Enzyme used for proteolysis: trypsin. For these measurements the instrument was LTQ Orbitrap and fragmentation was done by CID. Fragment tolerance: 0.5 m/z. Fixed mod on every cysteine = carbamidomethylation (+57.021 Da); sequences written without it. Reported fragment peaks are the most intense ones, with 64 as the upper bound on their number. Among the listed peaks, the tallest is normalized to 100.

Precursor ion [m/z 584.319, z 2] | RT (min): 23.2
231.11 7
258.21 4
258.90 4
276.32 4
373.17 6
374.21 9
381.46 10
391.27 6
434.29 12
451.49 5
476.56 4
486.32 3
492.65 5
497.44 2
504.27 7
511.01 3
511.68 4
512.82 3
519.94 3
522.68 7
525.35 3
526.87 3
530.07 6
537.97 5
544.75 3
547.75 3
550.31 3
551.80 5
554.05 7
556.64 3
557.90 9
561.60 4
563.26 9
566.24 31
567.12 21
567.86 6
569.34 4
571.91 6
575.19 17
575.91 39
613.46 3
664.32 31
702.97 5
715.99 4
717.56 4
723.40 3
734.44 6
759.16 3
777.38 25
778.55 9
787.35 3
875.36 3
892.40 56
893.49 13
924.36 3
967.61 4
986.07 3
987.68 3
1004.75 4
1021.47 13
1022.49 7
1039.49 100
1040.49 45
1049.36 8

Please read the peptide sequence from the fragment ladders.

Since the precursor at m/z 584.319 has charge 2+, its neutral mass is 1166.623 Da.

Starting from water plus a proton (19.018), the y series reads from the C-terminus:
y 434.29: +415.27 = a stretch that the mass alone does not identify
y 563.26: +128.97 = E
y 664.32: +101.06 = T
y 777.38: +113.06 = L/I
y 892.40: +115.02 = D
y 1039.49: +147.09 = F
The gap from the last y ion to the whole peptide (MH+) is 128.14, which corresponds to K/Q

Stepping through the b ions from the N-terminus, beginning from a proton (1.007):
b 391.27: +390.26 = a stretch that the mass alone does not identify
b 504.27: +113.00 = L/I
b 734.44: +230.17 = possibly D + D, or E + T, or M + V
b 1021.47: +287.03 = possibly M + R, or T + W
Between the last b ion and the whole peptide (MH+ - H2O): 128.15 = K/Q

The steps fix (K/Q)FDLTE<287.03>(K/Q), where a mass stands for residues that they leave open. I and L are not distinguished.

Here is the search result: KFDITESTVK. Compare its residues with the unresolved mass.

287.03: STV, 287.148 by calculation
Calculated mass 1166.618 Da; observed 1166.623 Da.

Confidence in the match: near certain
Ion assignments: y4 at 434.29; y5 at 563.26; y6 at 664.32; y7 at 777.38; y8 at 892.40; y9 at 1039.49; b3 at 391.27; b4 at 504.27; b6 at 734.44; b9 at 1021.47; y8-NH3 at 875.36; b2-H2O at 258.21; b3-H2O at 373.17; b3-NH3 at 374.21; b4-H2O at 486.32; precursor-H2O++ at 575.19; y7 isotope at 778.55; y8 isotope at 893.49; y9 isotope at 1040.49